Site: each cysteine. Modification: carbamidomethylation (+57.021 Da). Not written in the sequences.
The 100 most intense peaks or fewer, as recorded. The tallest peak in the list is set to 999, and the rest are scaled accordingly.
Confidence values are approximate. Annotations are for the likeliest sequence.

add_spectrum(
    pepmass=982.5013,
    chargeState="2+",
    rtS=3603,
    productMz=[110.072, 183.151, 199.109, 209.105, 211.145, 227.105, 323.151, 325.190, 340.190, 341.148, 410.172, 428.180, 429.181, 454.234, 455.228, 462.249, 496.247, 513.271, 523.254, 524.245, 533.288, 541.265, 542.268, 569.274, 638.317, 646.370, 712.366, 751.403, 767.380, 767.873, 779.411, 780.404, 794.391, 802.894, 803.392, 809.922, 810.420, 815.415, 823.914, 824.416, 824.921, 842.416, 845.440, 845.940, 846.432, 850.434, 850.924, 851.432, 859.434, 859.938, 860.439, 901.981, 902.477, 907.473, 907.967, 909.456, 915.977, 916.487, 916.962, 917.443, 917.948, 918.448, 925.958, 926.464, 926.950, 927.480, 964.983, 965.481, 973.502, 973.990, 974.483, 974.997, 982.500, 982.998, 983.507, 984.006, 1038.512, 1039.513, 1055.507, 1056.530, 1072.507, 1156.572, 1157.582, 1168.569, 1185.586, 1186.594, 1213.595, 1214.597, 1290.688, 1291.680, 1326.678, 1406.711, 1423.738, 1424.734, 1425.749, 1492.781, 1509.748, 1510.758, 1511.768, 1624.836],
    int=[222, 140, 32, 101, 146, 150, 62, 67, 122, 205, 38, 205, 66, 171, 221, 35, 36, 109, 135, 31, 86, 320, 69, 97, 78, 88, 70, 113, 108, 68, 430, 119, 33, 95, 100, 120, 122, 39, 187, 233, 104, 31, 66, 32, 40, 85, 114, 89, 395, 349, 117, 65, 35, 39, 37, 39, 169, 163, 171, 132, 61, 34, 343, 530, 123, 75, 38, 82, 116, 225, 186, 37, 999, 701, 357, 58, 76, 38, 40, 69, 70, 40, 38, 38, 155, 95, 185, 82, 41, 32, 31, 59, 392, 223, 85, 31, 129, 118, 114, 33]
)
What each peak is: 455.228 [y4] | 569.274 [y5] | 779.411 [y7] | 926.464 [y8] | 1055.507 [y9] | 1156.572 [y10] | 1213.595 [y11] | 1326.678 [y12] | 1423.738 [y13] | 712.366 [y13 2+] | 925.958 [y17 2+] | 211.145 [b2] | 340.190 [b3] | 454.234 [b4] | 541.265 [b5] | 638.317 [b6] | 751.403 [b7] | 1038.512 [b10] | 1185.586 [b11] | 1509.748 [b14] | 823.914 [b15 2+] | 859.434 [b16 2+] | 915.977 [b17 2+] | 1406.711 [y13-NH3] | 916.962 [y17-H2O 2+] | 917.443 [y17-NH3 2+] | 523.254 [b5-H2O] | 524.245 [b5-NH3] | 1168.569 [b11-NH3] | 815.415 [b15-NH3 2+] | 850.434 [b16-H2O 2+] | 850.924 [b16-NH3 2+] | 907.473 [b17-NH3 2+] | 183.151 [a2] | 513.271 [a5] | 973.502 [precursor-H2O 2+] | 973.990 [precursor-NH3 2+] | 982.500 [precursor 2+] | 199.109 [internal-PE-CO] | 209.105 [internal-HA] | 227.105 [internal-PE] | 323.151 [internal-NHA] | 325.190 [internal-PLN] | 341.148 [internal-PEN] | 428.180 [internal-PENS] | 462.249 [internal-PLNH] | 533.288 [internal-PLNHA] | 646.370 [internal-PLNHAL] | 110.072 [immonium H] | 429.181 [internal-PENS M+1] | 542.268 [b5 M+1] | 824.416 [b15 2+ M+1] | 824.921 [b15 2+ M+2] | 851.432 [b16-NH3 2+ M+1] | 859.938 [b16 2+ M+1] | 860.439 [b16 2+ M+2] | 907.967 [b17-NH3 2+ M+1] | 916.487 [b17 2+ M+1] | 917.948 [y17-NH3 2+ M+1] | 918.448 [y17-NH3 2+ M+2] | 982.998 [precursor 2+ M+1] | 983.507 [precursor 2+ M+2] | 984.006 [precursor 2+ M+3] | 1039.513 [b10 M+1] | 1157.582 [y10 M+1] | 1186.594 [b11 M+1] | 1214.597 [y11 M+1] | 1424.734 [y13 M+1] | 1425.749 [y13 M+2] | 1510.758 [b14 M+1] | 1511.768 [b14 M+2]
Best hit: IPENSPLGTEFPLNHALD
ID confidence: 99%
Not ruled out: none
Elemental formula: C88H134N22O29 | Calculated mass: 1962.9687 Da | Precursor error: +9.8 ppm | Matched intensity: 85% | Bonds covered: 16 of 17 | Protein: Protocadherin beta-16 (PCDHB16, Q9NRJ7) | Position in protein: 142-159 | Precursor neutral mass: 1962.988 Da | Residues whose order the peaks leave open: P12-L13

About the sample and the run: The origin of the sample is Homo sapiens. Fragmentation was carried out by HCD.